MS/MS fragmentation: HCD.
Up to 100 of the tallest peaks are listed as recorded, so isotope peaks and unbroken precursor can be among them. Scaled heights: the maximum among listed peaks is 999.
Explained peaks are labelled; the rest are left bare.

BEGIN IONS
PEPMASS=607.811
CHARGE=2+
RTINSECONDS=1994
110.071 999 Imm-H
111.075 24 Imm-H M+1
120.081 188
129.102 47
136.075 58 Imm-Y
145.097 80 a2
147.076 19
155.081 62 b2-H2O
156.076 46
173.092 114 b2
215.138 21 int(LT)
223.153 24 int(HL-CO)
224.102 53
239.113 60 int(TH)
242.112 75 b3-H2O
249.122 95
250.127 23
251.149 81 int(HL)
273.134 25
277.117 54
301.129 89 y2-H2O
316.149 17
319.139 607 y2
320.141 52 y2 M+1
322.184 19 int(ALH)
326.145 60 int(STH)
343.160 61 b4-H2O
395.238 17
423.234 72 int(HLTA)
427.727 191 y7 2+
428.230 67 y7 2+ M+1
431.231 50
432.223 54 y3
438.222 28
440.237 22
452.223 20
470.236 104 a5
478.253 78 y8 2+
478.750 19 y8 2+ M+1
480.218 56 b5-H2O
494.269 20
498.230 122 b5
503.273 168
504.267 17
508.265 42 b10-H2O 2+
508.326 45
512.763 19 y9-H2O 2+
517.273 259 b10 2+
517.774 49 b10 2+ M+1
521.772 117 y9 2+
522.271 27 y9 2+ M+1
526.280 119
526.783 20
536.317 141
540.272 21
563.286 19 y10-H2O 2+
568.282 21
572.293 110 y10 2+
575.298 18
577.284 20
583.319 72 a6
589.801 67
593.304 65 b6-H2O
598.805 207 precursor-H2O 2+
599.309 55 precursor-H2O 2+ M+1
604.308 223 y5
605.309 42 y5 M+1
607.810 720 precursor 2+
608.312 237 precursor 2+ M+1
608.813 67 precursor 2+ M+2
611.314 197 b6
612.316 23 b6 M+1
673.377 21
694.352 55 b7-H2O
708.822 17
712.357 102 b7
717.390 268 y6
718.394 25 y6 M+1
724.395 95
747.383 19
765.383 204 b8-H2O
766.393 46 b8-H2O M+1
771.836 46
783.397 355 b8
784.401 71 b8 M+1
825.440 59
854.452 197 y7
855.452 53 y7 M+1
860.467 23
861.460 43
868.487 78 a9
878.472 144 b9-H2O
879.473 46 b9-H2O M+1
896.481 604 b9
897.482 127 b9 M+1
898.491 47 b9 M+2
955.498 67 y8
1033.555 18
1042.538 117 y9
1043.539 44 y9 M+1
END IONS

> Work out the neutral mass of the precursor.
M = (m/z − 1.00728) × 2 = 1213.607 Da.

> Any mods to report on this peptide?
No, none.

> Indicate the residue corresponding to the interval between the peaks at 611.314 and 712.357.
A difference of 101.043 is observed; it matches threonine (T), residue mass 101.048.

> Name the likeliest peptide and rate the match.
- ATSTHLTALHY (very high)

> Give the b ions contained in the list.
b2, b5, b6, b7, b8, b9 and b10.

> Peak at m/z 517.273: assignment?
m/z 517.273 is b10 2+: the first 10 residues (ATSTHLTALH), charge 2+.

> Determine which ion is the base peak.
m/z 110.071 is labelled Imm-H, which refers to the immonium ion of histidine.

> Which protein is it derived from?
Ankyrin repeat domain-containing protein 16 (ANKRD16, Q6P6B7), residues 270 to 280.